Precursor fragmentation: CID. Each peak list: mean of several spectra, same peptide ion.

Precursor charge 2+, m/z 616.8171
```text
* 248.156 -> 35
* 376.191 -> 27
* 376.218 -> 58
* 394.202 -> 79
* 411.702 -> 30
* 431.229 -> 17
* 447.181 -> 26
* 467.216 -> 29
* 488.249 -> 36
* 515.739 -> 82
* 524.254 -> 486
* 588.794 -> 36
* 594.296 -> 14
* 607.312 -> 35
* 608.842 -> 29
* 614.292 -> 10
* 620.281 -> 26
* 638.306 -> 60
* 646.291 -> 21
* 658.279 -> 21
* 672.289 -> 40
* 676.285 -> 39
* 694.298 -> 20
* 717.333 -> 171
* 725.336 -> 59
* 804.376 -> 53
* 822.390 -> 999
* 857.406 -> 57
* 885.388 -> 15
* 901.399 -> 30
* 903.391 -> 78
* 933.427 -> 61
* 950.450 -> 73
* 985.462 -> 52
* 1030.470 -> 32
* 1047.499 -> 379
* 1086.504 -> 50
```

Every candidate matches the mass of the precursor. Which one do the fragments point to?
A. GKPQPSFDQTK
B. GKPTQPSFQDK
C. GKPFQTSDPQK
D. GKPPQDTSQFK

A (GKPQPSFDQTK).

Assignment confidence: 99%
Fragment assignments: 248.156 [y2] | 376.218 [y3] | 394.202 [b4-NH3] | 411.702 [y7(2+)] | 447.181 [int(PSFD)] | 467.216 [y8-NH3(2+)] | 515.739 [y9-NH3(2+)] | 524.254 [y9(2+)] | 638.306 [y5] | 672.289 [int(PQPSFD)] | 676.285 [int(PSFDQT)] | 725.336 [y6] | 804.376 [y7-H2O] | 822.390 [y7] | 857.406 [b8] | 933.427 [y8-NH3] | 950.450 [y8] | 985.462 [b9] | 1030.470 [y9-NH3] | 1047.499 [y9] | 1086.504 [b10]